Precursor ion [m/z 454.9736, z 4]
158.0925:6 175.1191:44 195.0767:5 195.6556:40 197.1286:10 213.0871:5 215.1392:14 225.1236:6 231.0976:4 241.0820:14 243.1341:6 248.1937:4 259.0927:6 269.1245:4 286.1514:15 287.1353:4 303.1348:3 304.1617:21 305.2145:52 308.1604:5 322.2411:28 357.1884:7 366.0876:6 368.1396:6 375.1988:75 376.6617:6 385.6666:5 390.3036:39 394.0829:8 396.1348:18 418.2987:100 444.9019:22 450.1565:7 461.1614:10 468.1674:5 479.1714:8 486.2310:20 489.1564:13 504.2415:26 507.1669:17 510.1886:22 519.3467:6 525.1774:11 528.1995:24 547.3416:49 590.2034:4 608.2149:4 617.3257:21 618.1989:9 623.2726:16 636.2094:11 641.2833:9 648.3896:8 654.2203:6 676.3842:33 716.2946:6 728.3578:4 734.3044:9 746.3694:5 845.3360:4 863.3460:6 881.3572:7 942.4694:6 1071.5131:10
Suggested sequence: [TMTpro]-IEELEEELEAER and an aluminium ion in place of three protons (+23.958 Da), position not fixed by the fragments
Probability: 45%
Runners-up: [TMTpro]-IEELEEEIEAER with an aluminium ion in place of three protons (+23.958 Da); the site is not settled, probability 45%
Leucine and isoleucine cannot be told apart here.
Observed mass: 1815.865 Da
Fragment matches for the leading candidate:
158.0925	y1-NH3
175.1191	y1
215.1392	int EL-CO
225.1236	int EL-H2O
231.0976	int EE-CO
241.0820	int EE-H2O
243.1341	int EL
259.0927	int EE
286.1514	y2-H2O
287.1353	y2-NH3
304.1617	y2
305.2145	whole tag
357.1884	y3-H2O
375.1988	y3
390.3036	a1
396.1348	int ELE[Cation:Al]
418.2987	b1
486.2310	y4-H2O
504.2415	y4
519.3467	a2
525.1774	int EELE[Cation:Al]
547.3416	b2
617.3257	y5
648.3896	a3
676.3842	b3
728.3578	y6-H2O
746.3694	y6
942.4694	b5
1071.5131	b6

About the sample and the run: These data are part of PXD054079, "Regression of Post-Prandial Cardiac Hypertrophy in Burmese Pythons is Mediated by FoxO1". Origin (species): Python bivittatus. Conditions of this sample: material: heart ventricle tissue; mixed: pooled feeding timepoints (TMT multiplex). The peptides result from digestion with trypsin. The experiment used Q Exactive HF-X as its mass spectrometer. Where isotope peaks gave a fragment's charge, it was converted to its singly charged m/z.